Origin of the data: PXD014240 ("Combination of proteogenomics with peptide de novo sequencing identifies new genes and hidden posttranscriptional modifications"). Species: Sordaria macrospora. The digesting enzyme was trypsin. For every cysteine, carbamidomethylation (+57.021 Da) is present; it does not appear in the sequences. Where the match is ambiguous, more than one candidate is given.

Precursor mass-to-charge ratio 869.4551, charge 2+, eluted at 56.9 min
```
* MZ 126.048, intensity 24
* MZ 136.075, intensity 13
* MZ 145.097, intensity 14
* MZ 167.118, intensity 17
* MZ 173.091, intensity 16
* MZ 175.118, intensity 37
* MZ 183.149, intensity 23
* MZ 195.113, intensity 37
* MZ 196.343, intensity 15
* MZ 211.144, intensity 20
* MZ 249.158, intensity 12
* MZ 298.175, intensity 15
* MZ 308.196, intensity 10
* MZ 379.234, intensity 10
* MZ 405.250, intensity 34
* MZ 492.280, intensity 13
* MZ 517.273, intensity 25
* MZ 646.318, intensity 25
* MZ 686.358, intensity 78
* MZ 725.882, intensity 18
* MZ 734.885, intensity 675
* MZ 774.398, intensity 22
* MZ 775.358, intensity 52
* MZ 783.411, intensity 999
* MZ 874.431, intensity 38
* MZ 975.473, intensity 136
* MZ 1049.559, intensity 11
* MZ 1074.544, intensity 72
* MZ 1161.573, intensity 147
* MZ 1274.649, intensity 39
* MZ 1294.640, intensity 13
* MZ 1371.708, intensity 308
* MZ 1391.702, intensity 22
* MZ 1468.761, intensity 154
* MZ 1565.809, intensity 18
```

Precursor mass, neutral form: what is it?
It is 1736.896 Da, since (m/z − 1.00728) × 2 gives that value.

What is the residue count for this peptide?
Its length is 16 residues.

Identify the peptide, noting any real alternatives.
TAPPPLSVTVEEVQDR, probability 99%

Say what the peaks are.
175.118  y1
517.273  y4
646.318  y5
775.358  y6
874.431  y7
975.473  y8
1074.544  y9
1161.573  y10
1274.649  y11
1371.708  y12
686.358  y12++
1468.761  y13
734.885  y13++
1565.809  y14
783.411  y14++
173.091  b2
725.882  y13-H2O++
774.398  y14-H2O++
145.097  a2
167.118  internal PP-CO
183.149  internal PL-CO
195.113  internal PP
211.144  internal PL
298.175  internal PLS
308.196  internal PPL
405.250  internal PPPL
492.280  internal PPPLS